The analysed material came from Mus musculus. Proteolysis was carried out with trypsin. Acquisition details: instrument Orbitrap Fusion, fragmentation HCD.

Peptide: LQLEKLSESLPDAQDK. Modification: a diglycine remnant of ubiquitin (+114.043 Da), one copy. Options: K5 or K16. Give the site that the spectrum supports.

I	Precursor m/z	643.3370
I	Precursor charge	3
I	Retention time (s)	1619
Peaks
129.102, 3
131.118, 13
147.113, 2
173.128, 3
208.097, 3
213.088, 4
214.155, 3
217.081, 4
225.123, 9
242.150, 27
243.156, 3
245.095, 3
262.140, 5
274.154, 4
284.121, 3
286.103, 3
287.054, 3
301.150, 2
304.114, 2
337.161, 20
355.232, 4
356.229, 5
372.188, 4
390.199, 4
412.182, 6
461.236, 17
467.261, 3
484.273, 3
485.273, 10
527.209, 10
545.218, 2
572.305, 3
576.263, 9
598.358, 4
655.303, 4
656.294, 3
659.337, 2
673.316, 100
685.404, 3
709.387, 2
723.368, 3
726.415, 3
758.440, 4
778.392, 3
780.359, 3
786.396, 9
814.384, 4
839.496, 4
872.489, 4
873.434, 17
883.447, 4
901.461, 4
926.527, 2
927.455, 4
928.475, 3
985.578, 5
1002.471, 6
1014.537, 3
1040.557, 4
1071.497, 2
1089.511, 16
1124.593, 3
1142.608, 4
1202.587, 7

On the basis of y6^2 at 337.161, y6 at 673.316 and y8 at 873.434, the site that fits is K5, not K16. The modification resides on K5; written in full, LQLEK(+114.04)LSESLPDAQDK.

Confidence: very strong, 99%
Annotation: y1-18 = 129.102, y1 = 147.113, int PD = 213.088, a2 = 214.155, int SE = 217.081, b2-17 = 225.123, b2 = 242.150, y2 = 262.140, int SES-18 = 286.103, int SES = 304.114, y6^2 = 337.161, b3 = 355.232, int K(+114.04)L = 356.229, y3-18 = 372.188, y3 = 390.199, int PDAQ = 412.182, y4 = 461.236, int LEK(+114.04)-18 = 467.261, b4 = 484.273, int LEK(+114.04) = 485.273, int PDAQD = 527.209, int EK(+114.04)LS = 572.305, y5 = 576.263, int LEK(+114.04)L = 598.358, y6-18 = 655.303, y6-17 = 656.294, y6 = 673.316, b5-17 = 709.387, b5 = 726.415, y13-18^2 = 778.392, y7 = 786.396, b6 = 839.496, y8 = 873.434, b7 = 926.527, y9 = 1002.471, y10-18 = 1071.497, y10 = 1089.511, b9-18 = 1124.593, b9 = 1142.608, y11 = 1202.587